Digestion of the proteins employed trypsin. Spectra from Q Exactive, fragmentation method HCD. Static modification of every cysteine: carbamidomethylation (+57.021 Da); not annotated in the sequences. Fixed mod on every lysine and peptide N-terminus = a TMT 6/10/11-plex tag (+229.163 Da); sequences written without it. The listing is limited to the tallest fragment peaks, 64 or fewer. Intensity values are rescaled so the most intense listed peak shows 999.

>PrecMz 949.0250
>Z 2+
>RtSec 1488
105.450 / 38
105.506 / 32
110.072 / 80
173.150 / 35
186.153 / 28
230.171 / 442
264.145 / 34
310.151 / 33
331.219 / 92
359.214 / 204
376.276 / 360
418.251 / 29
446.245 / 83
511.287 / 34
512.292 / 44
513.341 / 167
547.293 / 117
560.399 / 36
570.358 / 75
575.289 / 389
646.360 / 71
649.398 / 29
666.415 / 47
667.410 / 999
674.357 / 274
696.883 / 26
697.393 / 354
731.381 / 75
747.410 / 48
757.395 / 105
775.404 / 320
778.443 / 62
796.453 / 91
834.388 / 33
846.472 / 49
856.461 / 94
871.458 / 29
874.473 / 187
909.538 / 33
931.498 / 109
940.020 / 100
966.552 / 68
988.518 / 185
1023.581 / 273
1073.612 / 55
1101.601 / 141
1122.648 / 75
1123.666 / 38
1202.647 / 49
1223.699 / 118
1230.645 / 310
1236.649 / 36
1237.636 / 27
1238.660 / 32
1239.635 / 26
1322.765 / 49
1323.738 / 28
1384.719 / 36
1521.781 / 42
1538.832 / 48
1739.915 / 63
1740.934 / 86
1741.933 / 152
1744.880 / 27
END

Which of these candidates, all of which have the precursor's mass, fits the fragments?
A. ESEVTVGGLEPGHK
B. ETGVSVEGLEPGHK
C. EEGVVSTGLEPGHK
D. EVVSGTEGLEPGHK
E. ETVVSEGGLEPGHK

ESEVTVGGLEPGHK, labeled A. Ion types: b and y; matched: 25 for A, 15 for B, 15 for C, 15 for D and 19 for E.

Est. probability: 99%
Fragment ions: 110.072 [immonium H], 230.171 [whole tag], 331.219 [a1], 359.214 [b1], 376.276 [y1], 418.251 [a2], 446.245 [b2], 512.292 [y8²⁺], 513.341 [y2], 547.293 [a3], 570.358 [y3], 575.289 [b3], 646.360 [a4], 649.398 [y4-H2O], 667.410 [y4], 674.357 [b4], 747.410 [a5], 757.395 [b5-H2O], 775.404 [b5], 778.443 [y5-H2O], 796.453 [y5], 856.461 [b6-H2O], 874.473 [b6], 909.538 [y6], 931.498 [b7], 940.020 [precursor-H2O²⁺], 966.552 [y7], 988.518 [b8], 1023.581 [y8], 1073.612 [a9], 1101.601 [b9], 1122.648 [y9], 1202.647 [a10], 1223.699 [y10], 1230.645 [b10], 1322.765 [y11], 1384.719 [b12], 1521.781 [b13], 1538.832 [y13]